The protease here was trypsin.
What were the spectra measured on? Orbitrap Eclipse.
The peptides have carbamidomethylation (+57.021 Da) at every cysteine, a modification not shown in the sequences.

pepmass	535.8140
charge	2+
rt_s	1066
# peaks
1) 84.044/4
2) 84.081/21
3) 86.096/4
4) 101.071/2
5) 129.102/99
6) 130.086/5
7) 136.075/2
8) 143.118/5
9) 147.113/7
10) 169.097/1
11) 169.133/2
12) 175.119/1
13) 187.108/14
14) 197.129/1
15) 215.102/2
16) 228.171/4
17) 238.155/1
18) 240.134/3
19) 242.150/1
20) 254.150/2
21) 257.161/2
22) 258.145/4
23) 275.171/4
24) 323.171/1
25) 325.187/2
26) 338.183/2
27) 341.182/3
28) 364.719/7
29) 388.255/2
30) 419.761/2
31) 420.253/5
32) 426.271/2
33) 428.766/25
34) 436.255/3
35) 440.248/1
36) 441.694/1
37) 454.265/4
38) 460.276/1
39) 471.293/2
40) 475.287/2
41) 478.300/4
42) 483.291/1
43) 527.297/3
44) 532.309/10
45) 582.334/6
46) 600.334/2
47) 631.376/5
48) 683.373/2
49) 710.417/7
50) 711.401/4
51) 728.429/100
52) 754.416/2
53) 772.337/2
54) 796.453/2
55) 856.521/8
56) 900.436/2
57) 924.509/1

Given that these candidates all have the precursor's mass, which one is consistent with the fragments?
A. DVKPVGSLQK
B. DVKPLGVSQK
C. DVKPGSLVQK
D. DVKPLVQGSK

Answer: A

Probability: 99%
Labelled peaks: y1 147.11 | y2 275.17 | y3 388.26 | y4 475.29 | y5 532.31 | y6 631.38 | y7 728.43 | y7^2 364.72 | y8 856.52 | y8^2 428.77 | y9^2 478.30 | b2 215.10 | b4 440.25 | b7 683.37 | b8 796.45 | b9 924.51 | y1-18 129.10 | y1-17 130.09 | y2-18 257.16 | y2-17 258.15 | y7-18 710.42 | y7-17 711.40 | y8-18^2 419.76 | y8-17^2 420.25 | b3-18 325.19 | a2 187.11 | p-17^2 527.30 | PV-28 internal 169.13 | PV internal 197.13 | VK internal 228.17 | LQ internal 242.15 | PVG internal 254.15 | PVGS internal 341.18 | PVGSL internal 454.27 | Q-17 immonium 84.04 | K-17 immonium 84.08 | L/I immonium 86.10 | Q immonium 101.07